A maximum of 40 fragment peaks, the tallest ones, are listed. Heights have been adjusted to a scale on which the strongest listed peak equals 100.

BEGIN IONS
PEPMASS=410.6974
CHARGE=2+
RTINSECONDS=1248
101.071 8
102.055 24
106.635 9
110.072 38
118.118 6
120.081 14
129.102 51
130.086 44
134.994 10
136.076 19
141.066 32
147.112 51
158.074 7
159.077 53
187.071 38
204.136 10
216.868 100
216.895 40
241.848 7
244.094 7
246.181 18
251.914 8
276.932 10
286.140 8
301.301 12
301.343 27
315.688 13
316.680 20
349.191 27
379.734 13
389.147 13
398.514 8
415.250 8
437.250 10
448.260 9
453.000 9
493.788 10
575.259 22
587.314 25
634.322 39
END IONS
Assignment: GEGEVCVK
Match confidence: almost certain, 99%
Modifications: none; Chemical formula: C33H57N9O13S; Calculated mass: 819.3797 Da; Order taken from the database: G1-E2
Fragment annotation:
imm(E)	102.055
y(1)-H2O	129.102
y(1)-NH3	130.086
y(1)	147.112
a(2)	159.077
b(2)	187.071
b(3)	244.094
y(2)	246.181
int. GEV	286.140
y(3)	349.191
int. GEVC	389.147
y(4)	448.260
y(6)	634.322

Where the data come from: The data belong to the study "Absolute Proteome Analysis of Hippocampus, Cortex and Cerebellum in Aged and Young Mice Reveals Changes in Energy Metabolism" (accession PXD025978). Species: Mus musculus. Brain regions lysed in SDS; MED FASP digestion with LysC then trypsin without cysteine alkylation; LC-MS/MS on Q Exactive HF; MaxQuant analysis with total protein approach quantification. Recorded for this sample: strain: C57BL/10J; extract: SDS lysate, MED FASP LysC and trypsin digest. The enzyme used for digestion was trypsin. Acquisition: HCD on Q Exactive HF.